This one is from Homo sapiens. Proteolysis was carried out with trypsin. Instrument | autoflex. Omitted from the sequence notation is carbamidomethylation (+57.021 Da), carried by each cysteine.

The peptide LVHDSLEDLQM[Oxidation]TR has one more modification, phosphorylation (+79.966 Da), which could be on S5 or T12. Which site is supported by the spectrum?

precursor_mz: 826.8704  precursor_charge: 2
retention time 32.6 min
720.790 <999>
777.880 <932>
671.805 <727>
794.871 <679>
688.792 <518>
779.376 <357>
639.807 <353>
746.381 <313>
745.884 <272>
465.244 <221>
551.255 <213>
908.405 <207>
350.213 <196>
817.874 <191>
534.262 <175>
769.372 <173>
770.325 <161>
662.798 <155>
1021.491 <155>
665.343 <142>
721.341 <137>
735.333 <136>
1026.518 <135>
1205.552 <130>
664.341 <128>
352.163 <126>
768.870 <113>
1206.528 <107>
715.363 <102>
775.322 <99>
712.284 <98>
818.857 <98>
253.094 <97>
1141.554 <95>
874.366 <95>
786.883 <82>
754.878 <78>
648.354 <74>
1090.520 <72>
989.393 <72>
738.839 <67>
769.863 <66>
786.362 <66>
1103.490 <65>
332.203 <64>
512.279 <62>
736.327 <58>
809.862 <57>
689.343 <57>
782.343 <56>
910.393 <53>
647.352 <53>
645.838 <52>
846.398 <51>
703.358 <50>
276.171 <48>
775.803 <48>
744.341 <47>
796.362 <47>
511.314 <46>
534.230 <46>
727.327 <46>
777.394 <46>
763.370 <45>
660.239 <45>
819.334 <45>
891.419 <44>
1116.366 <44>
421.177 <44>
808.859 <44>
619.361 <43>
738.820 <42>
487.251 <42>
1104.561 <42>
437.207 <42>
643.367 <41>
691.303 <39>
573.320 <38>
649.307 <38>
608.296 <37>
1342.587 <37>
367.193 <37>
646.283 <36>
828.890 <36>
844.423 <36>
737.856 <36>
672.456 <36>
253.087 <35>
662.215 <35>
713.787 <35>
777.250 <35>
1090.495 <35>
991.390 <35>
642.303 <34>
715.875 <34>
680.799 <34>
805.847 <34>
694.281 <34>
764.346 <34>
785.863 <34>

S5 is the modified position, so the peptide reads LVHDS[Phospho]LEDLQM[Oxidation]TR. Looking at y4 at 551.255, y6 at 779.376 and y7 at 908.405, the match is with S5, not with T12.

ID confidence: confident, 99%
Marked peaks:
* 551.255 = y4
* 664.341 = y5
* 779.376 = y6
* 908.405 = y7
* 1021.491 = y8
* 720.790 = y11++
* 770.325 = y12++
* 350.213 = b3
* 465.244 = b4
* 874.366 = b7
* 989.393 = b8
* 534.230 = y4-NH3
* 1090.520 = y9-H3PO4
* 1205.552 = y10-H3PO4
* 1342.587 = y11-H3PO4
* 671.805 = y11-H3PO4++
* 688.792 = y11-CH4SO++
* 712.284 = y11-NH3++
* 721.341 = y12-H3PO4++
* 332.203 = b3-H2O
* 534.262 = b5-H3PO4
* 647.352 = b6-H3PO4
* 891.419 = b8-H3PO4
* 777.880 = prec-H3PO4++
* 794.871 = prec-CH4SO++
* 817.874 = prec-H2O++